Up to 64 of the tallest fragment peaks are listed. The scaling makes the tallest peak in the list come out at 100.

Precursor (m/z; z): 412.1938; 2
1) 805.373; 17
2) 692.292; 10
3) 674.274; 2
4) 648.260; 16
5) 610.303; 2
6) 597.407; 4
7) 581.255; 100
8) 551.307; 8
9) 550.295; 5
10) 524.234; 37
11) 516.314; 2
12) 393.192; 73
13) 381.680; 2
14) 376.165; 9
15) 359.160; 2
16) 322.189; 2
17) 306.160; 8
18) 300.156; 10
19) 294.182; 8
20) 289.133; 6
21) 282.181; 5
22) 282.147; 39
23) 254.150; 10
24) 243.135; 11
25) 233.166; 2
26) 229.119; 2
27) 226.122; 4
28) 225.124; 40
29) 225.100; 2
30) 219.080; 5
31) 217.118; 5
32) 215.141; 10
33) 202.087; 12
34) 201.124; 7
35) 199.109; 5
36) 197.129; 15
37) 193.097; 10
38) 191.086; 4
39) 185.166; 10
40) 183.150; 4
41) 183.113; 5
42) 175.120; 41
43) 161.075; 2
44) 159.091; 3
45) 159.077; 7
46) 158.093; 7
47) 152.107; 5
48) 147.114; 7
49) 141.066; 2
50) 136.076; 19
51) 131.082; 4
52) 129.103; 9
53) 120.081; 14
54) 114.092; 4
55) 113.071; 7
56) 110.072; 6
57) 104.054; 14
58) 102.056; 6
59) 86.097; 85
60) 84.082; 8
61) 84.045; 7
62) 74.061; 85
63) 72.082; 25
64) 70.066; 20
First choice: ELGDDFK (0.70)
Peak labels: 581.26 [y5], 86.10 [imm. L/I], 225.12 [b2-H2O], 282.15 [b3-H2O], 524.23 [y4], 120.08 [imm. F], 243.14 [b2], 215.14 [a2], 300.16 [b3], 129.10 [y1-H2O], 84.08 [imm. K-NH3], 294.18 [y2], 84.05 [imm. E-H2O], 147.11 [y1], 102.06 [a1]

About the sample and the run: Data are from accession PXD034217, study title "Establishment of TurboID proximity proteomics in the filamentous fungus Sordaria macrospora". The sample is from Sordaria macrospora. Sample details: material: mycelium; medium: Sordaria Westergaard's medium with 50 nM biotin and 40 mg/L arginine; time: 4 days growth; treatment: biotin boost 10 µM, 30 min; extract: biotin affinity purification (Strep-Tactin). Proteins were cut into peptides with trypsin. Note that the instrument was Q Exactive HF. The peak lists were processed by MaxQuant, which moves fragments of known charge to their 1+ m/z.